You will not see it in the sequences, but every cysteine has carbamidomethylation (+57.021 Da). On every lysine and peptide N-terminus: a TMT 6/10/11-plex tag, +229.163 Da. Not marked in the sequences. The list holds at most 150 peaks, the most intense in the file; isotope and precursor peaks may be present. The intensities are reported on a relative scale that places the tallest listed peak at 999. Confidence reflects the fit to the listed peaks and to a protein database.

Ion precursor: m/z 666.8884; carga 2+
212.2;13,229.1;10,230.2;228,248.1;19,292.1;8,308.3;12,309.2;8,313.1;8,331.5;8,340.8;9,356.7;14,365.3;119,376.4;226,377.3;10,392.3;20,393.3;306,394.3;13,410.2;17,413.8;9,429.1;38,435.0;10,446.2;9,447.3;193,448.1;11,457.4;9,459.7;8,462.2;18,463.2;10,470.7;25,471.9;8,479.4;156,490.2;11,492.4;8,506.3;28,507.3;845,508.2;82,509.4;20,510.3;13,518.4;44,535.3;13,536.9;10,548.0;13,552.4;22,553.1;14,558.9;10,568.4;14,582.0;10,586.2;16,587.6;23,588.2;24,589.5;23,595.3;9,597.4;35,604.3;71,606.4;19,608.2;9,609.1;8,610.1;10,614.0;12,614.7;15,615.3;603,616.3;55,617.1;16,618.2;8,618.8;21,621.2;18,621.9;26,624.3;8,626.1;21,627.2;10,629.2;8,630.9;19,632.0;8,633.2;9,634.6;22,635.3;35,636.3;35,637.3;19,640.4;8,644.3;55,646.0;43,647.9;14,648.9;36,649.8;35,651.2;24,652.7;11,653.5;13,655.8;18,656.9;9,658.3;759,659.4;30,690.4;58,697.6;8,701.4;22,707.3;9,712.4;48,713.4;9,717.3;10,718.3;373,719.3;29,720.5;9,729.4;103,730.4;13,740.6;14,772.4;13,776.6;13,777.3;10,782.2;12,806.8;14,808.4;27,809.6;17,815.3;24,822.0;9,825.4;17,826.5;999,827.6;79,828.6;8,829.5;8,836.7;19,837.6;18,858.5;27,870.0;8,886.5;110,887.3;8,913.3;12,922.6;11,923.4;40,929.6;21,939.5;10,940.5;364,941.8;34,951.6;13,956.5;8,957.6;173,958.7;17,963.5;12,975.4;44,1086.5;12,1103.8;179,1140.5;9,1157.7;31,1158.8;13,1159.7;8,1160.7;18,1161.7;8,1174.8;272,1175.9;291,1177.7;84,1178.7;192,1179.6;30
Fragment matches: y_1 +K (376.4) | y_2 +A (447.3) | y_3 +A (518.4) | y_4 +P (615.3) | y_5 +N (729.4) | y_6 +P (826.5) | y_7 +N (940.5) | y_7++ (470.7) | b_1 +Y (393.3) | b_2 +N (507.3) | b_3 +P (604.3) | b_4 +N (718.3) | b_5 +P (815.3) | b_6 +A (886.5) | b_7 +A (957.6) | y_4-H2O (597.4) | y_5-NH3 (712.4) | b_4-NH3 (701.4) | a_1 (365.3) | a_2 (479.4) | a_4 (690.4) | a_6 (858.5) | a_7 (929.6) | prec-H2O++ (658.3) | y_1 isotope (377.3) | b_1 isotope (394.3) | y_2 isotope (448.1) | b_2 isotope (508.2) | y_4 isotope (616.3) | y_5-NH3 isotope (713.4) | b_4 isotope (719.3) | y_5 isotope (730.4) | y_6 isotope (827.6) | b_6 isotope (887.3) | b_7 isotope (958.7)
Possible identities:
1. YNPNPAAK (prob. 99%)
Modified residues: only the fixed ones; Molecular formula: C55[13C]8H99N13[15N]2O16; Monoisotopic mass: 1331.7603 Da; Mass error: +1.4 ppm; Matched intensity: 67%; Bonds covered: 7 of 7; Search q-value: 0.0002; Protein: Glycoside hydrolase (PAPYR_1155, A0ABQ8US91); Protein positions: 439-446; Protein's organism: Paratrimastix pyriformis

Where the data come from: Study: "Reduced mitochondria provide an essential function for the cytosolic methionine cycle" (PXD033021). Sample origin: Paratrimastix pyriformis. The sample: material: cells; tmt channels: differential centrifugation subcellular fractions (LOPIT). Protease: trypsin. Note that the data were acquired on Orbitrap Fusion with CID fragmentation. Fragment tolerance: 0.5 m/z.